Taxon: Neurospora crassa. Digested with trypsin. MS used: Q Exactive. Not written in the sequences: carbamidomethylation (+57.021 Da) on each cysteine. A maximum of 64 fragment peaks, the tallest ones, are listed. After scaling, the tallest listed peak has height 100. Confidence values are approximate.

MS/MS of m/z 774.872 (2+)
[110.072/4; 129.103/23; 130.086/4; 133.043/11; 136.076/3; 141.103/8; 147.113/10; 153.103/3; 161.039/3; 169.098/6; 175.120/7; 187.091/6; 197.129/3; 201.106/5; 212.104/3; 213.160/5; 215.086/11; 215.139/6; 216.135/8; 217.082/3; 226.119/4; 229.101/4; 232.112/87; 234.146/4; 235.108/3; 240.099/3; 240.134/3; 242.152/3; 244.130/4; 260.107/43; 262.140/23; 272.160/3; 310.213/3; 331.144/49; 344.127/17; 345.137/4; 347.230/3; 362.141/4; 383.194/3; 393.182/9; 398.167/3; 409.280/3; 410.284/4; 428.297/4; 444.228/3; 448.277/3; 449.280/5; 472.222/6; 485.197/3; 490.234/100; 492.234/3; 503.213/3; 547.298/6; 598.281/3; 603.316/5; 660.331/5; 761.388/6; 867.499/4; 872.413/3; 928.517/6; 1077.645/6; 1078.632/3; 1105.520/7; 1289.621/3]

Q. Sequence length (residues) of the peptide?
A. Length: 14 residues.

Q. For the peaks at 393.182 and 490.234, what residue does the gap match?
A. A difference of 97.052 is observed; it matches proline (P), residue mass 97.053.

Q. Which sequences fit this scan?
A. CVALSEQTGIPMDK
Est. probability: 0.99

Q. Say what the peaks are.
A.
  129.103 y1-H2O
  130.086 y1-NH3
  133.043 a1
  147.113 y1
  201.106 PM-CO internal
  217.082 SE internal
  229.101 PM internal
  232.112 a2
  244.130 y2-H2O
  260.107 b2
  262.140 y2
  272.160 ALS internal
  331.144 b3
  344.127 PMD internal
  393.182 y3
  444.228 b4
  472.222 y4-H2O
  490.234 y4
  603.316 y5
  761.388 y7
  872.413 y8-NH3
  1105.520 y10

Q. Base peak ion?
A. It is y4 at m/z 490.234: the last 4 residues (PMDK), charge 1+.

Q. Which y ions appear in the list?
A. y1, y2, y3, y4, y5, y7 and y10.

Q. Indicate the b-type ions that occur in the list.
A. b2, b3 and b4.